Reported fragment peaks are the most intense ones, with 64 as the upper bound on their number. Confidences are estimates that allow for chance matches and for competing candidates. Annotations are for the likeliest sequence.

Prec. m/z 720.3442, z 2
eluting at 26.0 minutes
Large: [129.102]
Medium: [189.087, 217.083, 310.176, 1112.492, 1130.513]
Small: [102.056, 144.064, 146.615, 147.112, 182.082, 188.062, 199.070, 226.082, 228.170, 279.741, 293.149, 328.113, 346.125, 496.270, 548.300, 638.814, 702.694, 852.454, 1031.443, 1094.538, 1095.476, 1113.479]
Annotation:
102.056 → Imm-E
182.082 → y_1
189.087 → a_2
199.070 → b_2-18
217.083 → b_2
228.170 → int. VK
293.149 → y_2-17
310.176 → y_2
328.113 → b_3-18
346.125 → b_3
496.270 → y_4
852.454 → y_7
1031.443 → b_9
1094.538 → y_9
1112.492 → b_10-18
1113.479 → b_10-17
1130.513 → b_10
Candidates:
1. DTENQNNKSVKY	0.99
Modifications: none; Monoisotopic mass: 1438.6688 Da; Mass error: +3.5 ppm; Cleavages seen: 7 of 11; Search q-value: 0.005; Order taken from the database: D1-T2, N4-Q5, N6-K8

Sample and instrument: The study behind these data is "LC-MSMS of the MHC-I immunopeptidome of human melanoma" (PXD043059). Sample source (organism): Homo sapiens. Conditions of this sample: extract: MHC class I immunoprecipitated peptides. The peptides were analyzed without enzymatic digestion. Acquisition instrument: orbitrap.